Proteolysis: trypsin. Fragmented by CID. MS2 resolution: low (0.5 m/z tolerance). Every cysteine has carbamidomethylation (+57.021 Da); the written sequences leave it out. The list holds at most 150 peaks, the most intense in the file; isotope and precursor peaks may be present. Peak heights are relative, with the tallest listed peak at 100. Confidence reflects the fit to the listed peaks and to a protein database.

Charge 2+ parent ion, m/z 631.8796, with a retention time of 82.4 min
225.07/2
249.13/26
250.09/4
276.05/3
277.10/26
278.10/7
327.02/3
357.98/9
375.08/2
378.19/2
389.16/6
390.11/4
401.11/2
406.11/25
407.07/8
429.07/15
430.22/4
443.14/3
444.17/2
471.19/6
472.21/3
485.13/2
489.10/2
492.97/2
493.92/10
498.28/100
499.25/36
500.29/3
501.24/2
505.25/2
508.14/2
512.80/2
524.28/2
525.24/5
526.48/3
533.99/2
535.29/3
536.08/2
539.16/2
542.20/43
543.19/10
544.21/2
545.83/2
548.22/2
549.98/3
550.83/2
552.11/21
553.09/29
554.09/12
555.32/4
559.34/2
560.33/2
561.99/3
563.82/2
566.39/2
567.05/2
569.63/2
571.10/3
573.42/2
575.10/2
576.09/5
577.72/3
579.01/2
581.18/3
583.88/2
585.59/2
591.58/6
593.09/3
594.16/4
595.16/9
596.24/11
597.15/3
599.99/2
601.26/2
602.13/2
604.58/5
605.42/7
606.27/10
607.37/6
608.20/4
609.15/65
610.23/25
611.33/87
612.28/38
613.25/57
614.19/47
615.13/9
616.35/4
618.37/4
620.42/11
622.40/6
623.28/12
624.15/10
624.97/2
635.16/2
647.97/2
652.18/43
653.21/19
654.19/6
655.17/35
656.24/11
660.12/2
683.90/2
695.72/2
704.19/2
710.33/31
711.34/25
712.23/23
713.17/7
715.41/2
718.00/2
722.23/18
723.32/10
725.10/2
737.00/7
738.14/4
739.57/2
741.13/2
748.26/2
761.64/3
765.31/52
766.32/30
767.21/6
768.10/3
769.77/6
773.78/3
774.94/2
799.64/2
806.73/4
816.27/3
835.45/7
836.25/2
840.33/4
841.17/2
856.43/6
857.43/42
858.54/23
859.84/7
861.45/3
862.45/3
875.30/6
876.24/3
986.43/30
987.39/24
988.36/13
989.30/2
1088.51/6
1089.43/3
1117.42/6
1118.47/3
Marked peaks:
m/z 498.28: y(4)
m/z 611.33: y(5)
m/z 710.33: y(6)
m/z 857.43: y(7)
m/z 986.43: y(8)
m/z 493.92: y(8)^2
m/z 277.10: b(2)
m/z 406.11: b(3)
m/z 553.09: b(4)
m/z 652.18: b(5)
m/z 765.31: b(6)
m/z 862.45: b(7)
m/z 1088.51: b(9)
m/z 249.13: a(2)
m/z 378.19: a(3)
m/z 525.24: a(4)
m/z 407.07: b(3) 13C
m/z 499.25: y(4) 13C
m/z 554.09: b(4) 13C
m/z 612.28: y(5) 13C
m/z 653.21: b(5) 13C
m/z 766.32: b(6) 13C
m/z 858.54: y(7) 13C
m/z 987.39: y(8) 13C
m/z 1089.43: b(9) 13C
Sequence: YLEFVLPLIR, 0.99
Mods: none; Calculated monoisotopic mass: 1261.7434 Da; Precursor error: +1.0 ppm; Bonds covered: 7 of 9; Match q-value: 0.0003; Observed mass: 1261.745 Da